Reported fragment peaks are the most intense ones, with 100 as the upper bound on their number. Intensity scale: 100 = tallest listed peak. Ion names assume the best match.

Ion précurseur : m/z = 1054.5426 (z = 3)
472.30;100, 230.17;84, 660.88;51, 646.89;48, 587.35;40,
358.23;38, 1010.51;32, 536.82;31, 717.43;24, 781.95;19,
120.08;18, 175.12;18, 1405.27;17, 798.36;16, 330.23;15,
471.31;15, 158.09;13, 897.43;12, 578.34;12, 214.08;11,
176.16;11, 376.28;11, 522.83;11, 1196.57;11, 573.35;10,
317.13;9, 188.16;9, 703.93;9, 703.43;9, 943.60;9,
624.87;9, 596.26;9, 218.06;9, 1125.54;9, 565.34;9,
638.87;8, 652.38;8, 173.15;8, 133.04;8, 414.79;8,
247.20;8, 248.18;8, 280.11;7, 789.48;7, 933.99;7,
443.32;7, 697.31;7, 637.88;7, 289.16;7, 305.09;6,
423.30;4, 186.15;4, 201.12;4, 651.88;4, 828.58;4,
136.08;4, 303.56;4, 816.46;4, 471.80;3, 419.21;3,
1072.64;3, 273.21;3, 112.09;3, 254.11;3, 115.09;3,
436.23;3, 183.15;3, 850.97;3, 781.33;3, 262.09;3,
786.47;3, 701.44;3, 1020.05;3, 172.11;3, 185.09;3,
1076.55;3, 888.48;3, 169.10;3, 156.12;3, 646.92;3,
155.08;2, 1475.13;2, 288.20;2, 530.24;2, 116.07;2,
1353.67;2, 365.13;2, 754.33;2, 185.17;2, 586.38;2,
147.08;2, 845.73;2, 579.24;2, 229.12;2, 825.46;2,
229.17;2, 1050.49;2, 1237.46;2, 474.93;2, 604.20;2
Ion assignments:
175.12,y1
289.16,y3
436.23,y4
596.26,y5
697.31,y6
798.36,y7
897.43,y8
1010.51,y9
1125.54,y10
1196.57,y11
358.23,b1
471.31,b2
828.58,b3
414.79,b3²⁺
943.60,b4
472.30,b4²⁺
1072.64,b5
536.82,b5²⁺
587.35,b6²⁺
660.88,b7²⁺
717.43,b8²⁺
781.95,b9²⁺
825.46,b10²⁺
933.99,b12²⁺
1076.55,b15²⁺
158.09,y1-NH3
419.21,y4-NH3
579.24,y5-NH3
781.33,y7-NH3
578.34,b6-H2O²⁺
651.88,b7-H2O²⁺
816.46,b10-H2O²⁺
330.23,a1
443.32,a2
201.12,int. VT
218.06,int. C(cam)G
229.12,int. DL
262.09,int. TC(cam)
305.09,int. SC(cam)G
317.13,int. C(cam)GV
365.13,int. C(cam)FG
586.38,int. IK(tmt)D
112.09,imm(R-NH3)
120.08,imm(F)
133.04,imm(C(cam))
230.17,tag ion
Candidate: (tmt)-QIK(tmt)DETFLESC(cam)GVADLVTTC(cam)FGGR, probability 0.99
Mods: a TMT 6/10/11-plex tag on the N-terminus, a TMT 6/10/11-plex tag on K3, carbamidomethylation on C11 and carbamidomethylation on C20; Calculated mass: 3160.5939 Da; Mass error: +3.8 ppm; Explained intensity: 68%; Precursor neutral mass: 3160.606 Da; Order not fixed by the main ion series: C11-G12

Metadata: Species of origin: Emiliania huxleyi. Proteins were cut into peptides with trypsin. Instrument and fragmentation method: Q Exactive HF, HCD.